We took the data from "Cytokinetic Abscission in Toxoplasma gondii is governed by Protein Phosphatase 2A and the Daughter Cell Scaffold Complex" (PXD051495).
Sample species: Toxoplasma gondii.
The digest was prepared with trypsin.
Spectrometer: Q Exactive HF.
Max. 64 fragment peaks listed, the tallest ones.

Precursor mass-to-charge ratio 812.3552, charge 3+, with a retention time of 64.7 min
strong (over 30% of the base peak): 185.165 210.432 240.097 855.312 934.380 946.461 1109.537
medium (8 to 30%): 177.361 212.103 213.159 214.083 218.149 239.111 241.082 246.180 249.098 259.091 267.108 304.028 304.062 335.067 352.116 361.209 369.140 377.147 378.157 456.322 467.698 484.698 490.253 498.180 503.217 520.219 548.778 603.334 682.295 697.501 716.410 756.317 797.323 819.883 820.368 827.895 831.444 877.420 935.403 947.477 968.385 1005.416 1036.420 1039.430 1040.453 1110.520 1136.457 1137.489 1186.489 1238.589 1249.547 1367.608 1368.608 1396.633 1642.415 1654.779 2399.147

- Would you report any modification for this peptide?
  No, none to report.

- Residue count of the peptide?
  The peptide has 21 residues.

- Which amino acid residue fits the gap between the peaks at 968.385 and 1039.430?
  A gap of 71.045 fits alanine (A), residue mass 71.037.

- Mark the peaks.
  {"218.149": "y(2)", "682.295": "y(6)", "797.323": "y(7)", "934.380": "y(8)", "467.698": "y(8) 2+", "1005.416": "y(9)", "503.217": "y(9) 2+", "1136.457": "y(10)", "1249.547": "y(11)", "1396.633": "y(12)", "267.108": "b(2)", "855.312": "b(7)", "968.385": "b(8)", "484.698": "b(8) 2+", "1039.430": "b(9)", "520.219": "b(9) 2+", "1186.489": "b(10)", "249.098": "b(2)-H2O", "240.097": "b(4)-NH3 2+", "239.111": "a(2)"}

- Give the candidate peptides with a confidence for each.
  HEQTDEDIAFLMAHDSDDFAK (0.99)

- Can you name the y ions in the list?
  y2, y6, y7, y8, y9, y10, y11 and y12.

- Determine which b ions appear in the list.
  b2, b7, b8, b9 and b10.